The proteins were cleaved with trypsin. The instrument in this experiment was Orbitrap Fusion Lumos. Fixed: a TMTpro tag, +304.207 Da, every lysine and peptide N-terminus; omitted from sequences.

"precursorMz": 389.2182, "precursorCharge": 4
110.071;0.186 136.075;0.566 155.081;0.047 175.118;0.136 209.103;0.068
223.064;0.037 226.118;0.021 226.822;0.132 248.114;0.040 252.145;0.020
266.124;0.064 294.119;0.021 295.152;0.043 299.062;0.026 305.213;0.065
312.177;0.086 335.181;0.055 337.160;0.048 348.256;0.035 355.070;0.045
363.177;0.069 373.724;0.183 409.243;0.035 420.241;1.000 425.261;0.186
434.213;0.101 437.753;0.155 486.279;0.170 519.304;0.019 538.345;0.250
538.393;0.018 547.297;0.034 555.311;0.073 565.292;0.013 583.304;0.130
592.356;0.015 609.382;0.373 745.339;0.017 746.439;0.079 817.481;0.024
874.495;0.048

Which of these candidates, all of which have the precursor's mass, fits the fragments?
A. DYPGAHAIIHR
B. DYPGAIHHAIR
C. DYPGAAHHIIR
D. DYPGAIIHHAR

DYPGAHAIIHR, listed as A. Matched b and y ion counts: 14 for A, 10 for B, 11 for C and 10 for D.

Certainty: 99%
Explained peaks:
175.12 → y1
312.18 → y2
425.26 → y3
538.35 → y4
609.38 → y5
746.44 → y6
373.72 → y6++
817.48 → y7
409.24 → y7++
874.50 → y8
437.75 → y8++
486.28 → y9++
420.24 → b1
583.30 → b2
295.15 → y2-NH3
592.36 → y5-NH3
555.31 → a2
155.08 → internal-PG
209.10 → internal-AH
226.12 → internal-PGA
266.12 → internal-GAH
337.16 → internal-GAHA
363.18 → internal-PGAH
434.21 → internal-PGAHA
547.30 → internal-PGAHAI
110.07 → immonium H
136.08 → immonium Y
305.21 → whole tag